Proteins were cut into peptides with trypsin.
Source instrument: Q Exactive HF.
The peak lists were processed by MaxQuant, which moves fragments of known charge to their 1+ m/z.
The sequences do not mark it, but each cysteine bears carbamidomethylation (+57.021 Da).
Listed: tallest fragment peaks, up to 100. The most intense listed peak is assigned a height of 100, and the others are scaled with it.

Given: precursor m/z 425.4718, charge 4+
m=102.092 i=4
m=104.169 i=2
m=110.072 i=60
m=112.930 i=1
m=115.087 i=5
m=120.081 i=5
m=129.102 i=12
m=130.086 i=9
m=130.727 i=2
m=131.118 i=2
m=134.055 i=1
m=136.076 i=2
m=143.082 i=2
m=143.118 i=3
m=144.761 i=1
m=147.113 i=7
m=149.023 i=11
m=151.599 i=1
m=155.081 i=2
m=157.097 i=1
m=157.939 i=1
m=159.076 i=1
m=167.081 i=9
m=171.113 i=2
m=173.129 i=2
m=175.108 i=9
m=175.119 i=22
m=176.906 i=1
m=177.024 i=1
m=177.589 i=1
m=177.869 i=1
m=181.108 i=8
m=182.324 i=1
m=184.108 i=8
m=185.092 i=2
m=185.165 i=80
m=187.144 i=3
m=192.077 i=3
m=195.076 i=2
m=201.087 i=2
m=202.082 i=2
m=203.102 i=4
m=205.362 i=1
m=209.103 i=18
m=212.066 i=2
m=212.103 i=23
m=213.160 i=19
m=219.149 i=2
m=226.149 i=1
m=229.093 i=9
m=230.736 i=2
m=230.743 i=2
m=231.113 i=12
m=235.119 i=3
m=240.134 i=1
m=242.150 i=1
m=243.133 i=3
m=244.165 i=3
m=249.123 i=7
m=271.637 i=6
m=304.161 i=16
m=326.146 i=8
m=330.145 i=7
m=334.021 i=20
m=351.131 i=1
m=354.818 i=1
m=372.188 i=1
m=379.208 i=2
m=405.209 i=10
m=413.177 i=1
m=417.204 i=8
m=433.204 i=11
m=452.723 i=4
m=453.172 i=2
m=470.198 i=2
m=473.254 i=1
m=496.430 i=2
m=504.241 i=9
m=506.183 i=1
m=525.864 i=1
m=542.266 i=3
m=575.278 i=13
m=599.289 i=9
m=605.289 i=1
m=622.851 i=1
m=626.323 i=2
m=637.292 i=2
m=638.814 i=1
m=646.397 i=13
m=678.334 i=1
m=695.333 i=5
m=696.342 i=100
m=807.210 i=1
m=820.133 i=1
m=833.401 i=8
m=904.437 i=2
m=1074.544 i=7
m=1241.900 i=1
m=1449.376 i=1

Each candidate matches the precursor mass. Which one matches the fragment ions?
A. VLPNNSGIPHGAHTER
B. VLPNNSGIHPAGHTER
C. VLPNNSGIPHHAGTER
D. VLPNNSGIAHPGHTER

D
Matched b and y ions: 10 for A, 11 for B, 8 for C and 14 for D.

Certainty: near certain
Ion assignments:
- imm. H, 110.072
- int GI-CO, 143.118
- int PG, 155.081
- int GI, 171.113
- y1+, 175.119
- int AH-CO, 181.108
- int PN-CO, 184.108
- a2+, 185.165
- int NS, 202.082
- int AH, 209.103
- int PN, 212.103
- b2+, 213.160
- int NN, 229.093
- int HP, 235.119
- int GIA, 242.150
- y4++, 271.637
- y2+, 304.161
- int PNN, 326.146
- int NSGI, 372.188
- int GIAH, 379.208
- y3+, 405.209
- int PNNS, 413.177
- y7++, 417.204
- y8++, 452.723
- int PNNSG, 470.198
- y4+, 542.266
- y5+, 599.289
- y6-H2O+, 678.334
- y13++, 695.333
- y6+, 696.342
- y7+, 833.401
- y8+, 904.437
- y10+, 1074.544